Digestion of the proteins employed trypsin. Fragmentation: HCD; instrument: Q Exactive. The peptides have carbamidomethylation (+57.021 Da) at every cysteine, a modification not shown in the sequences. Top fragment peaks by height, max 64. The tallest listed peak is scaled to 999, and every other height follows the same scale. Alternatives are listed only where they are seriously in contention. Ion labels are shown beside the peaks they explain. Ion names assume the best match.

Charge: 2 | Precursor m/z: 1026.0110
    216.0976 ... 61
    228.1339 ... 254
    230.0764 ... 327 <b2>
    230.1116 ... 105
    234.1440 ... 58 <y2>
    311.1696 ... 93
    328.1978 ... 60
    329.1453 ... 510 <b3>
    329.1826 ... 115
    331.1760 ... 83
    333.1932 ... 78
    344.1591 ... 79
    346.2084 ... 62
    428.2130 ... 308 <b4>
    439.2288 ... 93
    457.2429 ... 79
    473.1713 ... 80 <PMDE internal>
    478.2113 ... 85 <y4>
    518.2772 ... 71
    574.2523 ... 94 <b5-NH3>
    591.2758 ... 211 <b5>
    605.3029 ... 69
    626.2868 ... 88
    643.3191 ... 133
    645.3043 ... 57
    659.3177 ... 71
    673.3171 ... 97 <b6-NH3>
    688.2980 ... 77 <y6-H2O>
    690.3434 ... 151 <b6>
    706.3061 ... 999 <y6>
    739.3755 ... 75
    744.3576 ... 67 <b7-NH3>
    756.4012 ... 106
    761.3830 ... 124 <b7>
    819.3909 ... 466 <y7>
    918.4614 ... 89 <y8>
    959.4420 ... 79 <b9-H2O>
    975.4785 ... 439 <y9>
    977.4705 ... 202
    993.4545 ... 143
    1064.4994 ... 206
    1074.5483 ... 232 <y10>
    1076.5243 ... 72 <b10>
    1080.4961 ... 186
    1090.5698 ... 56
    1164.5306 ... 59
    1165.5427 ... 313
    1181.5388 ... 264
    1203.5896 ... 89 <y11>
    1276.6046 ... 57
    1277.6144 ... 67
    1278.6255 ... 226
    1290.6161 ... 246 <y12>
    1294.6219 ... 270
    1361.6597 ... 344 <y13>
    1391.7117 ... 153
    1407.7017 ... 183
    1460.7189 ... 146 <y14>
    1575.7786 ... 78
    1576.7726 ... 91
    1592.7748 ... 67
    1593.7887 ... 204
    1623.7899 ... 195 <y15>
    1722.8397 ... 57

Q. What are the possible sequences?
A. DNVVYVASEVGVLPMDESK
Match probability: 0.90

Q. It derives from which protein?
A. glutamate synthase (ferredoxin) (LOC104241431, A0A1U7Y601, Nicotiana sylvestris), residues 467 to 485; the same sequence is also encoded elsewhere (other genes: 2).

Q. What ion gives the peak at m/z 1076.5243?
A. The ion b10 gives the peak at m/z 1076.5243; it corresponds to the first 10 residues (DNVVYVASEV), charge 1+.

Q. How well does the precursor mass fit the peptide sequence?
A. Compared with the calculated m/z (1026.0037), the error amounts to +7.1 ppm.

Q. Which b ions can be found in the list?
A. b2, b3, b4, b5, b6, b7 and b10.